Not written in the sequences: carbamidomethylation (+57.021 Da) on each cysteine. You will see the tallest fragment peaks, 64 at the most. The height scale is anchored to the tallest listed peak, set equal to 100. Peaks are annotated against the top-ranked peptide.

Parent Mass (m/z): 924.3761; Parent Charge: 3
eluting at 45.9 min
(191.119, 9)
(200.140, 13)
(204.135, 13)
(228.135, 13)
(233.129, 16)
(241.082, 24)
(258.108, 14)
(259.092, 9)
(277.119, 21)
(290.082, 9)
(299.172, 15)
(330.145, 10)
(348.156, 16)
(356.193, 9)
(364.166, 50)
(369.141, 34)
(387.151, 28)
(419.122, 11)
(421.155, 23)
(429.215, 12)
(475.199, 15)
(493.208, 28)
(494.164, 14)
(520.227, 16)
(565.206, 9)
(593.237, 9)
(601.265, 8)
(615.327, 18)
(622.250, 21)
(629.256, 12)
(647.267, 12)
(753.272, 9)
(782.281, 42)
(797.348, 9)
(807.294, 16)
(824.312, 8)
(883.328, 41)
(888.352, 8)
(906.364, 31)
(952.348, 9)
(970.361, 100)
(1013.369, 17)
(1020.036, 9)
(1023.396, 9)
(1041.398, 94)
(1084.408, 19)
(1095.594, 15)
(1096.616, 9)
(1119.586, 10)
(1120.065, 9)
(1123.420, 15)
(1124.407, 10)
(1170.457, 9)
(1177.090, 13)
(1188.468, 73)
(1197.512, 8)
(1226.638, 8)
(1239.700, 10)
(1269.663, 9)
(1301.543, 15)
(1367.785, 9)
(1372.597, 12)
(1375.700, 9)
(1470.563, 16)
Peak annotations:
204.135 y2 +GK
364.166 y3 +C
493.208 y4 +E
622.250 y5 +E
782.281 y6 +C
883.328 y7 +T
970.361 y8 +S
1041.398 y9 +A
1188.468 y10 +F
1301.543 y11 +L
1372.597 y12 +A
259.092 b2 +EE
387.151 b3 +Q
647.267 b5 +PY
807.294 b6 +C
906.364 b7 +V
1123.420 b9 +GC
1470.563 b12 +FEA
475.199 y4-H2O
952.348 y8-H2O
1023.396 y9-H2O
1170.457 y10-H2O
241.082 b2-H2O
369.141 b3-H2O
629.256 b5-H2O
888.352 b7-H2O
258.108 EQ internal
277.119 FE internal
290.082 CE internal
330.145 FEA-H2O internal
348.156 FEA internal
419.122 CEE internal
421.155 PYC internal
Peptide call: EEQPYCVGCFEALFASTCEECGK [very strong, 99%]
Mods: only the fixed ones
Calculated mass: 2770.1019 Da
Precursor error: +1.6 ppm
Backbone bonds with an ion: 17 of 22
Residues the ladder does not order: P4-Y5, G8-C9, F10-E11, G22-K23

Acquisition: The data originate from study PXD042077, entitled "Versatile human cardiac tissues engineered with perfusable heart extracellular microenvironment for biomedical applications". This one is from Sus scrofa domesticus. Experimental condition: material: decellularized heart extracellular matrix hydrogel. The digestion used trypsin. Peptides were fragmented with HCD and the spectra were recorded on Q Exactive HF.